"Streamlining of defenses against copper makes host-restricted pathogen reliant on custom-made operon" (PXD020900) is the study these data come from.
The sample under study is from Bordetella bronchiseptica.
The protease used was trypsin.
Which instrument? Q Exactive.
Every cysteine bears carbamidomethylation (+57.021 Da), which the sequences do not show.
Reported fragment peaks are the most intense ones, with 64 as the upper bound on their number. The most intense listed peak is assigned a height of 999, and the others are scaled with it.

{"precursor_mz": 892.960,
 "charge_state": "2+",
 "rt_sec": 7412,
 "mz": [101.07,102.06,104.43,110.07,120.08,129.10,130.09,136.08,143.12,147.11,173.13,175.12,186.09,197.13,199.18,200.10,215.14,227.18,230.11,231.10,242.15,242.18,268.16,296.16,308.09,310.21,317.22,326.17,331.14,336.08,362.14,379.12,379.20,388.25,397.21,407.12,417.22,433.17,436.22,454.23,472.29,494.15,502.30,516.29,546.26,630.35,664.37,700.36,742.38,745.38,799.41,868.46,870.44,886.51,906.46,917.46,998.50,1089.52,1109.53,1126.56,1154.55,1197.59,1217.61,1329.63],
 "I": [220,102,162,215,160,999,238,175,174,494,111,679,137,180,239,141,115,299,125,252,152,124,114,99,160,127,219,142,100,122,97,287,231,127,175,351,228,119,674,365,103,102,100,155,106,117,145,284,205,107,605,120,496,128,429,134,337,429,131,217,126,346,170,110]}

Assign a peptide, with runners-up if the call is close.
ILTEMAQQAGPEVNQR
Assignment confidence: 90%
Alternative assignments: nothing close

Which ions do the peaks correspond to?
  175.12 y1
  799.41 y7
  870.44 y8
  1197.59 y11
  998.50 y9
  227.18 b2
  199.18 a2
  417.22 y3
  101.07 imm. Q
  1126.56 y10
  742.38 y6
  516.29 y4
  326.17 int(PEV)
  1109.53 y10-17
  310.21 b3-18
  433.17 int(TEMA)
  102.06 imm. E
  331.14 int(MAQ)
  362.14 int(TEM)